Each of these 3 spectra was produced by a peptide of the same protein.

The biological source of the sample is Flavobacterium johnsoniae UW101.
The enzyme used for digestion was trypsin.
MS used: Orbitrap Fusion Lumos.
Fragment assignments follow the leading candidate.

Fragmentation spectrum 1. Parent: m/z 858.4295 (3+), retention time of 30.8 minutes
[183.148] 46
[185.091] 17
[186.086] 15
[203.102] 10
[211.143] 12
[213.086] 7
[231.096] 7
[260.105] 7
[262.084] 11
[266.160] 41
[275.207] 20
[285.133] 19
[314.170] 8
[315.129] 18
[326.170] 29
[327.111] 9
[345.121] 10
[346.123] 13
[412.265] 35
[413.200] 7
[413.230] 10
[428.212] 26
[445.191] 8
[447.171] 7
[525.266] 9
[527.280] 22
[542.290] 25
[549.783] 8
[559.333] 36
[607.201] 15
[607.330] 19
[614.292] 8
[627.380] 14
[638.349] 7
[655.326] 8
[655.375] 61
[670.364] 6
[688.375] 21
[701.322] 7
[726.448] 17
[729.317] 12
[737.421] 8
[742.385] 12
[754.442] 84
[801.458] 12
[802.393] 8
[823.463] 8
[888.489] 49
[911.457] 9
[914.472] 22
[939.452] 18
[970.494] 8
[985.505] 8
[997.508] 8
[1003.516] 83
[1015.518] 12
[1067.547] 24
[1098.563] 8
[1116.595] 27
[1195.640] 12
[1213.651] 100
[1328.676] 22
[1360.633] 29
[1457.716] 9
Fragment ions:
m/z 275.207: y2 +KK
m/z 412.265: y3 +H
m/z 559.333: y4 +F
m/z 688.375: y5 +E
m/z 801.458: y6 +L
m/z 888.489: y7 +S
m/z 1003.516: y8 +D
m/z 1116.595: y9 +I
m/z 1213.651: y10 +P
m/z 607.330: y10 2+
m/z 1328.676: y11 +D
m/z 542.290: b5
m/z 655.375: b6 +L
m/z 754.442: b7 +V
m/z 914.472: b8 +C(cam)
m/z 1015.518: b9 +T
m/z 1360.633: b12 +TED
m/z 670.364: y5-H2O
m/z 985.505: y8-H2O
m/z 1195.640: y10-H2O
m/z 211.143: b2-NH3
m/z 525.266: b5-NH3
m/z 638.349: b6-NH3
m/z 737.421: b7-NH3
m/z 997.508: b9-H2O
m/z 1098.563: b10-H2O
m/z 549.783: b10-H2O 2+
m/z 627.380: a6
m/z 726.448: a7
m/z 185.091: int. DP-CO
m/z 186.086: int. NA
m/z 203.102: int. TT
m/z 213.086: int. DP
m/z 231.096: int. TE
m/z 260.105: int. VC(cam)
m/z 262.084: int. C(cam)T
m/z 266.160: int. HK
m/z 285.133: int. FH
m/z 314.170: int. AEL
m/z 315.129: int. NAE
m/z 326.170: int. DPI
m/z 346.123: int. TED
m/z 413.200: int. PIDS
m/z 413.230: int. FHK
m/z 428.212: int. NAEL
m/z 445.191: int. DSLE
m/z 447.171: int. TTED
m/z 655.326: int. PIDSLE
Peptide: KVNAELVC(cam)TTEDPIDSLEFHKK
Reliability: 99%

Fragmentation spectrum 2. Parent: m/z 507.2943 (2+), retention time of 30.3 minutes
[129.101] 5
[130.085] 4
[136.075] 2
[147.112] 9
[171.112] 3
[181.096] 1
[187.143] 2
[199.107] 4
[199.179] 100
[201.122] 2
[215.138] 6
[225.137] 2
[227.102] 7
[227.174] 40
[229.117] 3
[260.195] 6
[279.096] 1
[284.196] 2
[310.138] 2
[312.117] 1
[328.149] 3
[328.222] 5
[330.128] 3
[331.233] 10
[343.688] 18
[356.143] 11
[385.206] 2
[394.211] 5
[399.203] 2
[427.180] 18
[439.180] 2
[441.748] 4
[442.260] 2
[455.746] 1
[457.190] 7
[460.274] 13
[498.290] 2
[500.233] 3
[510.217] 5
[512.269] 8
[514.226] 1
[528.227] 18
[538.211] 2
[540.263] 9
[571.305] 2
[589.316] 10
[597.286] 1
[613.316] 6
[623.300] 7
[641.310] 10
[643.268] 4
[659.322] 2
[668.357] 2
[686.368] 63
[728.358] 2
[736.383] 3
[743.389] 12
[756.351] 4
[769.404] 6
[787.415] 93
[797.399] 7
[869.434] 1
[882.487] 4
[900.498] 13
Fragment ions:
m/z 147.112: y1 +K
m/z 260.195: y2 +L
m/z 331.233: y3 +A
m/z 460.274: y4 +E
m/z 589.316: y5 +E
m/z 686.368: y6 +P
m/z 343.688: y6 2+
m/z 787.415: y7 +T
m/z 394.211: y7 2+
m/z 900.498: y8 +I
m/z 227.174: b2 +II
m/z 328.222: b3 +T
m/z 129.101: y1-H2O
m/z 130.085: y1-NH3
m/z 442.260: y4-H2O
m/z 571.305: y5-H2O
m/z 668.357: y6-H2O
m/z 769.404: y7-H2O
m/z 385.206: y7-H2O 2+
m/z 882.487: y8-H2O
m/z 441.748: y8-H2O 2+
m/z 736.383: b7-H2O
m/z 199.179: a2
m/z 498.290: prec-H2O 2+
m/z 171.112: int. TP-CO
m/z 181.096: int. TP-H2O
m/z 187.143: int. IT-CO
m/z 199.107: int. TP
m/z 215.138: int. IT
m/z 227.102: int. PE
m/z 310.138: int. TPE-H2O
m/z 312.117: int. EEA-H2O
m/z 328.149: int. TPE
m/z 330.128: int. EEA
m/z 356.143: int. PEE
m/z 427.180: int. PEEA
m/z 457.190: int. TPEE
m/z 540.263: int. PEEAL
Peptide: IITPEEALK
Reliability: 99%

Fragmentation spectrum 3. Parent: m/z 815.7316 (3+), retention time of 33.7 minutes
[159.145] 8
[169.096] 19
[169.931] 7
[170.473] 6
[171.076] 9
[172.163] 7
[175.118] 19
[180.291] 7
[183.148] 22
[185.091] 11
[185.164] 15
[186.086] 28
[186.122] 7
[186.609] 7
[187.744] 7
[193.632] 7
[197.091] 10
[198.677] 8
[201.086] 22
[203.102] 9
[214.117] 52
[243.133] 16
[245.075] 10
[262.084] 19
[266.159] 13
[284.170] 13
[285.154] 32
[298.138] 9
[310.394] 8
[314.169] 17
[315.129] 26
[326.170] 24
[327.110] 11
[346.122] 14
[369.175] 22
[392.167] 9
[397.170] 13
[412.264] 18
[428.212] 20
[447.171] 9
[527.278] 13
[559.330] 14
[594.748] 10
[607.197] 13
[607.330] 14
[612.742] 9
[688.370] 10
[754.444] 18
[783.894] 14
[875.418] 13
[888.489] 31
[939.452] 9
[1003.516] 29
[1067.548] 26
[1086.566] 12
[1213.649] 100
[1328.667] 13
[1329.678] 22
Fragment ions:
m/z 412.264: y3 +HKK
m/z 559.330: y4 +F
m/z 688.370: y5 +E
m/z 888.489: y7 +SL
m/z 1003.516: y8 +D
m/z 1213.649: y10 +PI
m/z 607.330: y10 2+
m/z 1328.667: y11 +D
m/z 214.117: b2 +VN
m/z 285.154: b3 +A
m/z 527.278: b5 +EL
m/z 197.091: b2-NH3
m/z 397.170: b4-NH3
m/z 186.122: a2
m/z 314.169: int. AEL
m/z 315.129: int. NAE
m/z 326.170: int. DPI
m/z 346.122: int. TED
m/z 428.212: int. NAEL
m/z 447.171: int. TTED
m/z 1329.678: y11 13C
Peptide: VNAELVC(cam)TTEDPIDSLEFHKK
Reliability: 95%

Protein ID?
Uronate isomerase (uxaC, A5FC03).

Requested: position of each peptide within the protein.
KVNAELVCTTEDPIDSLEFHKK (149-170), VNAELVCTTEDPIDSLEFHKK (150-170), IITPEEALK (266-274).

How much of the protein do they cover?
31 of 467 residues covered (7%).